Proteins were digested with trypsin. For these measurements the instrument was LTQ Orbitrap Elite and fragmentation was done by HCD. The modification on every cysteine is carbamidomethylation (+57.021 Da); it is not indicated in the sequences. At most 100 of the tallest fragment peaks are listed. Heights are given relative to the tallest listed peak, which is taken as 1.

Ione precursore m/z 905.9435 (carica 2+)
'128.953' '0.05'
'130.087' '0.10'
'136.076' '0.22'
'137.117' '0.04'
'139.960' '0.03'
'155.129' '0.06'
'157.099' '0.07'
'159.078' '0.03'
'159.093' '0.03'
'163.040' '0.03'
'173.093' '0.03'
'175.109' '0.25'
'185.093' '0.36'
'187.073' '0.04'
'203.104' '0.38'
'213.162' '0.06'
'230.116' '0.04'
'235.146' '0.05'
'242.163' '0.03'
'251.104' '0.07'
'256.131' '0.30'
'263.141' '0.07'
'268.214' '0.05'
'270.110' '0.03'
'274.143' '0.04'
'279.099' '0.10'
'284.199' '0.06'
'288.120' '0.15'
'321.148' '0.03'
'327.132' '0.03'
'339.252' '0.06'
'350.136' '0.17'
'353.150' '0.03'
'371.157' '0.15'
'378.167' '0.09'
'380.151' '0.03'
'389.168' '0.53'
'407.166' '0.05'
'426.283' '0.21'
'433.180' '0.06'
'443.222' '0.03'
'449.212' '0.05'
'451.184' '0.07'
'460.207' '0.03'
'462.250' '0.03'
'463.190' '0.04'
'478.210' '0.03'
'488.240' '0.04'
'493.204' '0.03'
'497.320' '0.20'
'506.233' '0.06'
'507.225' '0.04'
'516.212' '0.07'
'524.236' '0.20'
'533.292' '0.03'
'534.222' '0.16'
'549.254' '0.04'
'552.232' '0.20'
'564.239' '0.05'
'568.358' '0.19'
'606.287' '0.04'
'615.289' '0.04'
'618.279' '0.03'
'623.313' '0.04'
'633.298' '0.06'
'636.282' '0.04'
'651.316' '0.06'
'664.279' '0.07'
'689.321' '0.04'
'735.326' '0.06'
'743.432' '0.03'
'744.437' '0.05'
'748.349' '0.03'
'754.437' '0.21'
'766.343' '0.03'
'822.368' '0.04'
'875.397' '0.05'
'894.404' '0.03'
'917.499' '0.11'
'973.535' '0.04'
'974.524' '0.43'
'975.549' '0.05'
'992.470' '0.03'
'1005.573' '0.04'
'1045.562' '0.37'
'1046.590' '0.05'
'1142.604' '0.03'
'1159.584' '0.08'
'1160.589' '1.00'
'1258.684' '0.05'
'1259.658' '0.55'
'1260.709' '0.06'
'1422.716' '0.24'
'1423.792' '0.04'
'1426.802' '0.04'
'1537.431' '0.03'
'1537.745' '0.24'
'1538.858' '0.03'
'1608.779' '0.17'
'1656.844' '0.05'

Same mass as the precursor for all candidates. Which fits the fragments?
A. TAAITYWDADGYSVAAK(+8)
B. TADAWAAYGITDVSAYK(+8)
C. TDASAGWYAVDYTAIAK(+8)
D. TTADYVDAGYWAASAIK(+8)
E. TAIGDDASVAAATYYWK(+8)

Result: D, TTADYVDAGYWAASAIK(+8).

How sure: 99%
Peak annotations:
155.129,y1
268.214,y2
339.252,y3
426.283,y4
497.320,y5
568.358,y6
754.437,y7
917.499,y8
974.524,y9
1045.562,y10
1160.589,y11
1259.658,y12
1422.716,y13
1537.745,y14
1608.779,y15
203.104,b2
274.143,b3
389.168,b4
552.232,b5
137.117,y1-H2O
185.093,b2-H2O
256.131,b3-H2O
371.157,b4-H2O
534.222,b5-H2O
633.298,b6-H2O
175.109,a2
524.236,a5
159.078,int AS
173.093,int TA
187.073,int AD
230.116,int AAS
235.146,int YV-CO
251.104,int DY-CO
263.141,int YV
270.110,int TAD-H2O
279.099,int DY
288.120,int TAD
350.136,int ADY
378.167,int DYV
451.184,int TADY
478.210,int AGYW
136.076,immonium Y
159.093,immonium W